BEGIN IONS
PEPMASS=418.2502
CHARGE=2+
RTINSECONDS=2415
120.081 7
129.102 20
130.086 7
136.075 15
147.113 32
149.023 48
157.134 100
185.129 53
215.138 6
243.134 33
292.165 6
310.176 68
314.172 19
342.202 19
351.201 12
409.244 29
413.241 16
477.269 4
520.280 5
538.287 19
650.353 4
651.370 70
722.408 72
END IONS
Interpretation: ALIEVYK (firm)
Elemental formula: C40H66N8O11
Precursor mass error: +0.9 ppm
Matched intensity: 73%
Bond coverage: 5 of 6
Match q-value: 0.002
Order not fixed by the main ion series: A1-L2
Peak labels: y1 at 147.11, y2 at 310.18, y3 at 409.24, y4 at 538.29, y5 at 651.37, b2 at 185.13, y1-H2O at 129.10, y1-NH3 at 130.09, y2-H2O at 292.17, y4-H2O at 520.28, a2 at 157.13, int. IE-CO at 215.14, int. IE at 243.13, int. IEV at 342.20, immonium Y at 136.08

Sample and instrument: Origin (species): Canis lupus familiaris. The sample: strain: MDCK; material: small extracellular vesicles (100,000 g pellet) from conditioned medium; medium: culture medium without fetal bovine serum. Digestion protease: trypsin. Instrument = Q Exactive.